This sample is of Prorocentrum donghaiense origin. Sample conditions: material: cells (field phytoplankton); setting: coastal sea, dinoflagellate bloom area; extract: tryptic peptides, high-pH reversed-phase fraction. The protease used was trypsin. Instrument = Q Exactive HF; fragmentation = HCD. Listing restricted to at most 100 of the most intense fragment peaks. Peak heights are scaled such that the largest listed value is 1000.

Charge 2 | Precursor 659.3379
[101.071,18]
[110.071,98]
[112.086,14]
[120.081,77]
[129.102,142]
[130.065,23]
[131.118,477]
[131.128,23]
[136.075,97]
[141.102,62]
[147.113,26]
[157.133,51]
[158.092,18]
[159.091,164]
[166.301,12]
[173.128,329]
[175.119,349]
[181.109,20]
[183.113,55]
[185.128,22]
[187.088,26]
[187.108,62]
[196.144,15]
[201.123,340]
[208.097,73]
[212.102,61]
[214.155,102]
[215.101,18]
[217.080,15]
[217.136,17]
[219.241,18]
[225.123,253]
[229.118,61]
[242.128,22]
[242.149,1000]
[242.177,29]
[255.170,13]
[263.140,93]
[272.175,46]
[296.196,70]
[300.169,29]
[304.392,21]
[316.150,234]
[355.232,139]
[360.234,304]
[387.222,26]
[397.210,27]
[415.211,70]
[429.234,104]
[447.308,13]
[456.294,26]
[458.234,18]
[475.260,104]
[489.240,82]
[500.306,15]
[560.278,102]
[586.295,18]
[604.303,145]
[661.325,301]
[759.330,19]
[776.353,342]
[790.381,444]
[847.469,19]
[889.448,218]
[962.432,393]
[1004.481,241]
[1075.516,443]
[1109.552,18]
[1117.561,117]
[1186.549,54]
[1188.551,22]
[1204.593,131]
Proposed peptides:
1) ISLDVWEDGKR (highly likely)
Monoisotopic mass: 1316.6725 Da
Precursor error: -8.5 ppm
Matched intensity: 39%
Cleavages seen: 9 of 10
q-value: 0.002
From protein: sulfate adenylyltransferase (PCOR1329_LOCUS23557, A0ABN9RZH2)
Position in protein: 340-350
Order not shown by the fragments: G9-K10
Fragment assignments: 790.381 is y6, 175.119 is y1, 201.123 is b2, 173.128 is a2, 360.234 is y3, 1004.481 is y8, 316.150 is int. SLD, 889.448 is y7, 159.091 is immonium W, 604.303 is y5, 1204.593 is y10, 1117.561 is y9, 475.260 is y4, 429.234 is b4, 296.196 is b3-H2O, 183.113 is b2-H2O, 458.234 is y4-NH3, 158.092 is y1-NH3, 586.295 is y5-H2O, 112.086 is immonium R-NH3